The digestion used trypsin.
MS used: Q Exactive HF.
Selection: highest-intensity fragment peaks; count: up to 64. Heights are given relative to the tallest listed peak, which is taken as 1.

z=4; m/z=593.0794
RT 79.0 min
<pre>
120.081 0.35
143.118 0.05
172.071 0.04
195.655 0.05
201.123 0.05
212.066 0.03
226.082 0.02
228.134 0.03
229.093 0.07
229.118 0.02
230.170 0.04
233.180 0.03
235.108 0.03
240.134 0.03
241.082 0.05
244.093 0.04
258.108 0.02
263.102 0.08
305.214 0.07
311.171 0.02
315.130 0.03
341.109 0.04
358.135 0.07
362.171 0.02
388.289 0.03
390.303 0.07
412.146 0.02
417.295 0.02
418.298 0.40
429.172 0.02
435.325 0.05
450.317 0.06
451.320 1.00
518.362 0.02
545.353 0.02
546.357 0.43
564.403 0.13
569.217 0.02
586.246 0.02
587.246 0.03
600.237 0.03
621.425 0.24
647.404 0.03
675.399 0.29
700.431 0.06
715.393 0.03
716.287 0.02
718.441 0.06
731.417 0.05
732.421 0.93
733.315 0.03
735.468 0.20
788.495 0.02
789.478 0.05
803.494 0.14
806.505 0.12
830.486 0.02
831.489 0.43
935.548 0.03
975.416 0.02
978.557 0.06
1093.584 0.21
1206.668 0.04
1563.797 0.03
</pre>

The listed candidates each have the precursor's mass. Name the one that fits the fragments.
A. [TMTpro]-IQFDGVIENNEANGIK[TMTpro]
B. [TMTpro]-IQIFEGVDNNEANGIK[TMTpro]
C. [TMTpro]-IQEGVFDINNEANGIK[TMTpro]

C, peptide [TMTpro]-IQEGVFDINNEANGIK[TMTpro]. b and y ions that find a matching peak: 10 for A, 10 for B and 15 for C.

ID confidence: 0.99
Peak assignments: y1 at 451.320; b4 at 732.421; b5 at 831.489; b2 at 546.357; b1 at 418.298; F immonium at 120.081; b3 at 675.399; y3 at 621.425; b7 at 1093.584; y4 at 735.468; a5 at 803.494; y2 at 564.403; y5 at 806.505; int. FD at 263.102; whole tag at 305.214; a1 at 390.303; int. NN at 229.093; int. NNE at 358.135; b6 at 978.557; y4-NH3 at 718.441; y5-NH3 at 789.478; int. DI-CO at 201.123; int. NG at 172.071; b8 at 1206.668; int. NE at 244.093; b4-NH3 at 715.393; int. QEG at 315.130; a3 at 647.404; int. FD-CO at 235.108; y6 at 935.548; b11 at 1563.797; int. IN at 228.134; a2 at 518.362; int. QE at 258.108; int. NNEA at 429.172; int. DI at 229.118; int. VFD at 362.171; int. NE-H2O at 226.082